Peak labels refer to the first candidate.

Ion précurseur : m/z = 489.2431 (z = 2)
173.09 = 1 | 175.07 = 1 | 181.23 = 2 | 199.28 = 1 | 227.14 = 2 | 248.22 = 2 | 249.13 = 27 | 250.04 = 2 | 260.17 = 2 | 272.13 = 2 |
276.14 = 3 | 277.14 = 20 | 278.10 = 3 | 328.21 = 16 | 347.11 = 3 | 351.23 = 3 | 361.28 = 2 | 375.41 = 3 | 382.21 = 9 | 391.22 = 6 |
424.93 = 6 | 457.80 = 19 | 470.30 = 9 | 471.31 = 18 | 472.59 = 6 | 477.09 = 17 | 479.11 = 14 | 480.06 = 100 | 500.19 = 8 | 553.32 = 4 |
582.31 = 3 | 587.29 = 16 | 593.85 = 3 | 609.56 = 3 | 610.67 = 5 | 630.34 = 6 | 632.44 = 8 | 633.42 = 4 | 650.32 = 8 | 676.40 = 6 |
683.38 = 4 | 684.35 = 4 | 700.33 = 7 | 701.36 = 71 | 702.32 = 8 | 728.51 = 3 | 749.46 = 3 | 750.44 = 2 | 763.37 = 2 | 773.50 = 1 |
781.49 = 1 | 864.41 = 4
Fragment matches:
328.21: y2+ +FR(+6.02)
500.19: y4+ +GD
587.29: y5+ +S
701.36: y6+ +N
351.23: y6++
864.41: y7+ +Y
277.14: b2+ +LY
391.22: b3+ +N
650.32: b6+ +SGD
683.38: y6-H2O+
249.13: a2+
480.06: prec-H2O++
702.32: y6+ isotope
Putative peptide: LYNSGDFR(+6.02) (confidence 99%)
Chemical formula: C37[13C]6H62N12O14
Calculated monoisotopic mass: 976.4710 Da
Explained intensity: 60%
Cleavages seen: 5 of 7
Stretches of unproven order: G5-D6, F7-R8

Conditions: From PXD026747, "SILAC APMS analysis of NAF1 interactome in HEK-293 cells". Sample species: Homo sapiens. Recorded for this sample: strain: Flp-In T-REx 293; material: cells; time: 3 h induction. Protein cleavage by trypsin. Instrument | LTQ Orbitrap Elite. Fragment tolerance: 0.5 m/z.